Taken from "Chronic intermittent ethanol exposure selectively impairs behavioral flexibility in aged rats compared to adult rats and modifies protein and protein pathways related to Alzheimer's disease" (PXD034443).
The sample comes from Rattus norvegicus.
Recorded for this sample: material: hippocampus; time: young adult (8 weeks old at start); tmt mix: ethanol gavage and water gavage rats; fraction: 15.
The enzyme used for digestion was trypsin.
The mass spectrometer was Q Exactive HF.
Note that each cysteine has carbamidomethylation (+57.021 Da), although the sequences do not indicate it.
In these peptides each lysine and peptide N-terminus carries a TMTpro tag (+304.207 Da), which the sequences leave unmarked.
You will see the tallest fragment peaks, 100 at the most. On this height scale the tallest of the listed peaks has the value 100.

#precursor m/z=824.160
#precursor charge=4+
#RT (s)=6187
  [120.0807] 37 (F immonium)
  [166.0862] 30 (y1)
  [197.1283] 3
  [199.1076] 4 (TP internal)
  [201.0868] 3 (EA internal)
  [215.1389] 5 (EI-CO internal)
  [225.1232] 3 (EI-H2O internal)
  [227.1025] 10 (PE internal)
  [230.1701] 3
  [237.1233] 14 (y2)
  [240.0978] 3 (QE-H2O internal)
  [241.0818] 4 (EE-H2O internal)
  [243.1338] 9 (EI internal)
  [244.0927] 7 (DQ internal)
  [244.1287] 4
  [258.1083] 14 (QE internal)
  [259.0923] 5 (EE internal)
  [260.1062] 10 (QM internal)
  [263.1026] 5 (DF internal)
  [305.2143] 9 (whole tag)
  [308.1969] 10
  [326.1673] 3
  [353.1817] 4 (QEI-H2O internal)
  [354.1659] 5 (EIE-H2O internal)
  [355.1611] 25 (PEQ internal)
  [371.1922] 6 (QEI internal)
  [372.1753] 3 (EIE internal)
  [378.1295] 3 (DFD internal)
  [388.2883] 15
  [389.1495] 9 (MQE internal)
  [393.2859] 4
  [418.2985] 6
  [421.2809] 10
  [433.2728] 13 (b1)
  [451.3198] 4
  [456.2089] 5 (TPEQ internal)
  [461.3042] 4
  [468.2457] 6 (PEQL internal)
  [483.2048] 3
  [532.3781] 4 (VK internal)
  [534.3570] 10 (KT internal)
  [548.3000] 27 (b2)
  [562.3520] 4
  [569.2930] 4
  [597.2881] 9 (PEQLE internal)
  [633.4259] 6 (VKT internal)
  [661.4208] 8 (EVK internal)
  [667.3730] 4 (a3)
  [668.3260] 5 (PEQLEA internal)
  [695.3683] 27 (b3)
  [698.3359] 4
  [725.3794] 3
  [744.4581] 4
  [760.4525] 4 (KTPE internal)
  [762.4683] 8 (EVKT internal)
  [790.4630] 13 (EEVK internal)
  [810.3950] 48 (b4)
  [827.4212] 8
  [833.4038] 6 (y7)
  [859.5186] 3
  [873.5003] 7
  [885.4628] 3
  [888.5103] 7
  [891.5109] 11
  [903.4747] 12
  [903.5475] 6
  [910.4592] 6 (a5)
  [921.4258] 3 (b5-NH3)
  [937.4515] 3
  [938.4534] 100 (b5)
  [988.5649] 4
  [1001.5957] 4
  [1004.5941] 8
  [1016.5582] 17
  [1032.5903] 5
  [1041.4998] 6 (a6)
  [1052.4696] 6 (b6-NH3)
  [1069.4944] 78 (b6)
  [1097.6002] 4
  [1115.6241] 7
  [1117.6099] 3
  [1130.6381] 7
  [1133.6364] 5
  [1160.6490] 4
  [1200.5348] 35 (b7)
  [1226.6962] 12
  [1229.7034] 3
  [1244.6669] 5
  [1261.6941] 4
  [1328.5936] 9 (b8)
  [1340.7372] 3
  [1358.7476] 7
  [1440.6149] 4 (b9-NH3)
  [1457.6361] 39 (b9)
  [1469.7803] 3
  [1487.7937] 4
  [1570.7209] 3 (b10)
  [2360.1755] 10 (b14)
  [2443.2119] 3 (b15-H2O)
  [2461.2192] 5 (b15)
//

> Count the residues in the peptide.
22 amino acid residues.

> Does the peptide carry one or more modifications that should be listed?
No, none.

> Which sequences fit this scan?
QDFDQMMQEIEEVKTPEQLEAF
Match probability: 99%

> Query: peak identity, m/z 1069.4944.
Peak m/z 1069.4944 -> b6: the first 6 residues (QDFDQM), charge 1+.

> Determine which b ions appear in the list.
b1, b2, b3, b4, b5, b6, b7, b8, b9, b10, b14 and b15.

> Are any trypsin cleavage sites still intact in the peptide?
Number missed: 1, directly after K14.